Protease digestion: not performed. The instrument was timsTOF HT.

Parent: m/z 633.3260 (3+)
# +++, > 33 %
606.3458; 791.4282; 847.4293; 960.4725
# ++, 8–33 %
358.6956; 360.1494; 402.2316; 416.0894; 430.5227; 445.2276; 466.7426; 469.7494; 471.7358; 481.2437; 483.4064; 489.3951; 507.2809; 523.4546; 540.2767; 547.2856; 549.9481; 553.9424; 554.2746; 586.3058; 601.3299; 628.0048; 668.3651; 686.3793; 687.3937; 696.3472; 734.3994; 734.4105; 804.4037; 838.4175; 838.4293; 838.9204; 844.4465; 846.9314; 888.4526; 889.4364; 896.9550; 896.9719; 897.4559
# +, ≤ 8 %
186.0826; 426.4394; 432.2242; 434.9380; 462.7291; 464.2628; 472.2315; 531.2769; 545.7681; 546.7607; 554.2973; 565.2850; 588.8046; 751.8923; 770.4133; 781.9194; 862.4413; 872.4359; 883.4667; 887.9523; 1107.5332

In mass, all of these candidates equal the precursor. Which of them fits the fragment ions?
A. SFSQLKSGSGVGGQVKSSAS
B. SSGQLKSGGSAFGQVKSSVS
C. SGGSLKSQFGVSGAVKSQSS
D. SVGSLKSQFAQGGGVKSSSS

It is B, SSGQLKSGGSAFGQVKSSVS. b and y ions matched to peaks: 1 for A, 16 for B, 1 for C and 1 for D.

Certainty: 99%
Assignments: 791.43 [y8]; 960.47 [b11]; 847.43 [b18^2+]; 606.35 [y6]; 838.92 [b18-17^2+]; 897.46 [y19-17^2+]; 838.43 [b18-18^2+]; 360.15 [b4]; 507.28 [y5]; 896.96 [b19^2+]; 601.33 [b6]; 445.23 [b10^2+]; 889.44 [b10]; 358.70 [y7-18^2+]; 734.40 [y7]; 554.27 [b12^2+]; 402.23 [VKSS internal]; 471.74 [b11-18^2+]; 888.45 [b19-17^2+]; 540.28 [y11-17^2+]; 469.75 [y9^2+]; 696.35 [b15^2+]; 545.77 [b12-17^2+]; 432.22 [FGQV internal]; 751.89 [b16-17^2+]; 887.95 [b19-18^2+]; 472.23 [b11-17^2+]; 862.44 [y18^2+]; 1107.53 [b12]